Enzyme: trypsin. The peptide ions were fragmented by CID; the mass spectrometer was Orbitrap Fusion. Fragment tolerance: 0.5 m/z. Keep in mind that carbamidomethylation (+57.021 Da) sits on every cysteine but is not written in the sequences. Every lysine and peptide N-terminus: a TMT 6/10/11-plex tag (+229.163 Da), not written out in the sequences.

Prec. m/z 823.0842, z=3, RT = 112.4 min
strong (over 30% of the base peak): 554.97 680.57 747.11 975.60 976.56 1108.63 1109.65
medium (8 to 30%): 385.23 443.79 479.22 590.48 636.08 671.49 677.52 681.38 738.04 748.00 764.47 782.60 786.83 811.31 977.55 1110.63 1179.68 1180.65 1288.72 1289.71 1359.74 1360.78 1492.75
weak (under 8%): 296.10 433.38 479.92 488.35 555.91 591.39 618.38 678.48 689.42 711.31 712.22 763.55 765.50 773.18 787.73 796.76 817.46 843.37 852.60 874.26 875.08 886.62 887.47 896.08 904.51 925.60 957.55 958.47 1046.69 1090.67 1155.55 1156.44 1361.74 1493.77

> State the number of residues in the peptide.
The peptide has 20 residues.

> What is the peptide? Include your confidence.
VASMAQSAPSEAPSCSPFGK
Confidence: 99%
Also possible: nothing close

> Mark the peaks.
b8 (975.60), y12^2 (747.11), y8 (1108.63), y8^2 (554.97), b12^2 (680.57), b8+i (976.56), y8+i (1109.65), y4 (677.52), b12 (1359.74), y9^2 or a4 (590.48), b12+i (1360.78), y5 (764.47), y9 (1179.68), b11 (1288.72), b5-H2O or b12-H2O^2 (671.49), b11-H2O^2 (636.08), y9+i (1180.65), b11+i (1289.71), y12-H2O^2 (738.04), y12 (1492.75), y13^2 (782.60), y12+i (1493.77), y8-H2O (1090.67), y5+i (765.50), b19^2 (1046.69), b8-H2O (957.55), b7 (904.51), y4+i (678.48), b16^2 (896.08), b5 (689.42), b4 (618.38), y2 (433.38), y16^2 (925.60), b14-H2O^2 (763.55), b15^2 (852.60), b7-H2O (886.62)

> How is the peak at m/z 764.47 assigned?
m/z 764.47 represents y5, namely the last 5 residues (SPFGK), charge 1+.

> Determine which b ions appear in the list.
b4, b5, b7, b8, b11, b12, b15, b16 and b19.

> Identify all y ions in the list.
y2, y4, y5, y8, y9, y12, y13 and y16.

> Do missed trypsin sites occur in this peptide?
The peptide contains none.